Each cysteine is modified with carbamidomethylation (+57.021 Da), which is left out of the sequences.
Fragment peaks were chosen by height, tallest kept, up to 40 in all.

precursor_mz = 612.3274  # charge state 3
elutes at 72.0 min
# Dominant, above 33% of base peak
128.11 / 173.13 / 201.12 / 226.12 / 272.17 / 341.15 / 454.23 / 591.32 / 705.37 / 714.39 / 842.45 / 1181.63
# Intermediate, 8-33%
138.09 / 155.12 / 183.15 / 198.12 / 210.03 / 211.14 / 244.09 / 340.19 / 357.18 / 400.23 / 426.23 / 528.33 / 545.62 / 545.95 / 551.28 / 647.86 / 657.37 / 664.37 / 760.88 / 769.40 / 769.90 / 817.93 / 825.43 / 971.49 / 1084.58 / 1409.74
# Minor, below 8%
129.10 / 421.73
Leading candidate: VTPQDLPLEQGEKQPR
Confidence: very strong, 99%
Modifications: none; Molecular formula: C79H131N23O27; Calculated monoisotopic mass: 1833.9585 Da; Matched intensity: 91%; Taxon: Leishmania tarentolae
Annotation: 272.17 -> y(2) | 400.23 -> y(3) | 528.33 -> y(4) | 657.37 -> y(5) | 714.39 -> y(6) | 842.45 -> y(7) | 421.73 -> y(7)^2+ | 971.49 -> y(8) | 1084.58 -> y(9) | 1181.63 -> y(10) | 591.32 -> y(10)^2+ | 647.86 -> y(11)^2+ | 1409.74 -> y(12) | 705.37 -> y(12)^2+ | 769.40 -> y(13)^2+ | 817.93 -> y(14)^2+ | 545.62 -> y(14)^3+ | 201.12 -> b(2) | 426.23 -> b(4) | 825.43 -> y(7)-NH3 | 760.88 -> y(13)-NH3^2+ | 173.13 -> a(2) | 183.15 -> LP-CO internal | 198.12 -> PQ-CO internal | 211.14 -> LP internal | 226.12 -> PQ internal | 244.09 -> QD internal | 340.19 -> PLE internal | 341.15 -> PQD internal | 357.18 -> QDL internal | 454.23 -> PQDL internal | 551.28 -> PQDLP internal | 664.37 -> PQDLPL internal | 545.95 -> y(14)^3+ isotope | 769.90 -> y(13)^2+ isotope

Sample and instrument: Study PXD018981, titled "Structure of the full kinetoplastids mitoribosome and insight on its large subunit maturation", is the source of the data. Organisms in this study: Leishmania tarentolae and Trypanosoma cruzi cruzi. For digestion, trypsin was used. Precursors were fragmented using HCD; instrument: Q Exactive.